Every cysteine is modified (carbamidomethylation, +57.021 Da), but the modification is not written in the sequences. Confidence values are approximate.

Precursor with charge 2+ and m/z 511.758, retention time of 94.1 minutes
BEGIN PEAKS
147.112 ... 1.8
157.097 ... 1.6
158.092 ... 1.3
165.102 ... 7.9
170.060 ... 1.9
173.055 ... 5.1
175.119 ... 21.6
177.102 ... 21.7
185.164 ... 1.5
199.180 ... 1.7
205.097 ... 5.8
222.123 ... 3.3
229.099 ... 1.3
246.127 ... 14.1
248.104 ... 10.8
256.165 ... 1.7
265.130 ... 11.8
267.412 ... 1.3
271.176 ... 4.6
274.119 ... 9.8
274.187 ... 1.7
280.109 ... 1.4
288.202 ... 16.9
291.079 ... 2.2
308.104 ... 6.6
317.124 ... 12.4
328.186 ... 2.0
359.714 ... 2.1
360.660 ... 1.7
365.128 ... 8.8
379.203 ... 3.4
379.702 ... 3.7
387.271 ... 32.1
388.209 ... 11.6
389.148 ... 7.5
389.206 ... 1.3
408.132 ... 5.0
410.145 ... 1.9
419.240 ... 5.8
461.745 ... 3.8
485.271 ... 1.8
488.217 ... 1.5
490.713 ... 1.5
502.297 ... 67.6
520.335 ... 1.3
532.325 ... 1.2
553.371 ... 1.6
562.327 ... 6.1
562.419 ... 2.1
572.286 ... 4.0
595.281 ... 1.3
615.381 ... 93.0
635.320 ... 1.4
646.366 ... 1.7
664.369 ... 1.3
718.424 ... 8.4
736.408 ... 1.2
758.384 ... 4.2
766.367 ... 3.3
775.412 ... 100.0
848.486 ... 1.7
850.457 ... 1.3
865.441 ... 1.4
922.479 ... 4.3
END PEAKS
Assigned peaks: 175.119: y1 | 288.202: y2 | 387.271: y3 | 502.297: y4 | 615.381: y5 | 775.412: y6 | 388.209: y6++ | 922.479: y7 | 461.745: y7++ | 248.104: b2 | 408.132: b3 | 158.092: y1-NH3 | 271.176: y2-NH3 | 485.271: y4-NH3 | 758.384: y6-NH3 | 379.203: y6-H2O++ | 246.127: int. CL-CO | 274.119: int. CL | 280.109: int. FC-CO | 308.104: int. FC | 328.186: int. LDV | 389.148: int. CLD | 488.217: int. CLDV
Possible sequences: {"(carb)-GFCLDVIR": "99%"}
Formula: C44H71N13O13S
Protein: Breast cancer metastasis-suppressor 1 (BRMS1, Q9HCU9)
Location: 124-131
Taxon: Homo sapiens
Residues whose order the peaks leave open: none

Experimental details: Sample: Homo sapiens. Experimental condition: strain: NB4; material: cells; medium: RPMI-1640; method: label-free nanoLC-MS/MS, Q Exactive, Top10 HCD. Digestion of the proteins employed trypsin. The method of fragmentation was HCD.